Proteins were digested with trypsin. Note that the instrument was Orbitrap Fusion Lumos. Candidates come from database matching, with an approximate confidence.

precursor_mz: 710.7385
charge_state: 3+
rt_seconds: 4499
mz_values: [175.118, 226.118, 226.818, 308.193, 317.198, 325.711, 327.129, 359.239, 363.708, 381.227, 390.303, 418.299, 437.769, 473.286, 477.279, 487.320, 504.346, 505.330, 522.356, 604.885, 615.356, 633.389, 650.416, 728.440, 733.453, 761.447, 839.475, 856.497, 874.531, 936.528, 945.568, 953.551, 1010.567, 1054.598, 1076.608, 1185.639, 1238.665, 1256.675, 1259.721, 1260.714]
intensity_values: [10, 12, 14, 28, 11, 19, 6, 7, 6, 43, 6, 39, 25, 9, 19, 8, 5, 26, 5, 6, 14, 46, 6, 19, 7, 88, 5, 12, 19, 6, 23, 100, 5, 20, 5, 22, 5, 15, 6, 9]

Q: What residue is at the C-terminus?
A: Arginine, R.

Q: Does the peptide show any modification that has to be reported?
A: Affirmative: a TMTpro tag on the N-terminus.

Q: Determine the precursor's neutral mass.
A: With 1.00728 as the proton mass, (m/z − 1.00728) × 3 = 2129.194 Da.

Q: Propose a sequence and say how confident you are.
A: {"(+304.21)-LSQQLAMTPQLQQAIR": 0.99}

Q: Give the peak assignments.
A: 175.118 (y(1)), 226.118 (internal PQ), 359.239 (y(3)), 390.303 (a(1)), 418.299 (b(1)), 477.279 (y(8)++), 487.320 (b(2)-H2O), 505.330 (b(2)), 615.356 (y(5)), 633.389 (b(3)), 728.440 (y(6)), 733.453 (a(4)), 761.447 (b(4)), 839.475 (y(7)-NH3), 856.497 (y(7)), 874.531 (b(5)), 936.528 (y(8)-NH3), 945.568 (b(6)), 953.551 (y(8)), 1054.598 (y(9)), 1076.608 (b(7)), 1185.639 (y(10)), 1238.665 (y(11)-H2O), 1256.675 (y(11))

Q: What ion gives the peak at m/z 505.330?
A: The peak at m/z 505.330 comes from b(2), that is, the first 2 residues (LS), charge 1+.

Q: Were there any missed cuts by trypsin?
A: No site was missed.

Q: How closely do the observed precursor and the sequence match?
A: Calculated m/z 710.7390 implies an error of -0.7 ppm.

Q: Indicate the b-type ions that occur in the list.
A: b1, b2, b3, b4, b5, b6 and b7.